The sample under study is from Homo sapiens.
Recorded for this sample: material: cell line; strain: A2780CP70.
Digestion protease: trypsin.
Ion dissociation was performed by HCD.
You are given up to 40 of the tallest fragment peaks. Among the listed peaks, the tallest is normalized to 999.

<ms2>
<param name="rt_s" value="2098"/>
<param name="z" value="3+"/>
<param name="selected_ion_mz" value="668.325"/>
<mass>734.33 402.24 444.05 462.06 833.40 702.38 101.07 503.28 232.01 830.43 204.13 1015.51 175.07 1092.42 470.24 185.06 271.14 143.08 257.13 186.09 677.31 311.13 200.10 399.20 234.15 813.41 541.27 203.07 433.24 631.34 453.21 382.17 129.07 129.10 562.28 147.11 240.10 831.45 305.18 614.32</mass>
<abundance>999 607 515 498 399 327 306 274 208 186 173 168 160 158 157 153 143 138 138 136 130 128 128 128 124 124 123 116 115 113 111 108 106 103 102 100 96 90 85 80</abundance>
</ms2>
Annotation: y1 147.11, y2 204.13, y3 305.18, y4 402.24, y5 503.28, y6 631.34, y7 702.38, y8 830.43, y10 1015.51, b2 143.08, b3 271.14, b4 399.20, b5 470.24, b6 541.27, y1-H2O 129.10, y6-NH3 614.32, y8-NH3 813.41, b4-NH3 382.17, b5-NH3 453.21, Imm-Q 101.07
Best candidate: AAQQAASSSGQGQQAQTPTGK isolated at M+1
Chance of being right: 90%
Close rivals: none found
Monoisotopic mass: 2000.9512 Da | Bond coverage: 14 of 20 | Source protein: Casein kinase I isoform alpha (CSNK1A1, P48729) | Protein positions: 305-325 | Taxon: Homo sapiens | Observed mass: 2001.953 Da (M+1 peak) | Order not shown by the fragments: S7-Q11, G12-Q13